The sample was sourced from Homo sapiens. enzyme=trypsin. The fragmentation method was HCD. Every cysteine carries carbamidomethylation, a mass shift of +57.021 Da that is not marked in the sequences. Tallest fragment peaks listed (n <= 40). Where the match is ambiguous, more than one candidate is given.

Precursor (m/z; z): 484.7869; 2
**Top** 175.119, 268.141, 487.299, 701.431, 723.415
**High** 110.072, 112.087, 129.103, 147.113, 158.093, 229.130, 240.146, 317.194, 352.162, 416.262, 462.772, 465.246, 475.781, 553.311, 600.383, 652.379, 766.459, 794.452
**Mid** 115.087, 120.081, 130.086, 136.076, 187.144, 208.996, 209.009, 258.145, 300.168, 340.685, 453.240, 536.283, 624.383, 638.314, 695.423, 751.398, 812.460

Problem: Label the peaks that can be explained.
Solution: immonium R-NH3 = 112.087 | y1-NH3 = 158.093 | y1 = 175.119 | y2-NH3 = 229.130 | a2 = 240.146 | b2 = 268.141 | y3-NH3 = 300.168 | y3 = 317.194 | b3-NH3 = 352.162 | y4 = 416.262 | b4-NH3 = 465.246 | parent-H2O(2+) = 475.781 | y5 = 487.299 | b5-NH3 = 536.283 | b5 = 553.311 | y6 = 600.383 | a6 = 624.383 | b6 = 652.379 | a7 = 695.423 | y7 = 701.431 | b7 = 723.415 | a8 = 766.459 | b8 = 794.452

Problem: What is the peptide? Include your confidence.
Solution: {"[Gln->pyro-Glu]-QRTLAVAAR": "99%"}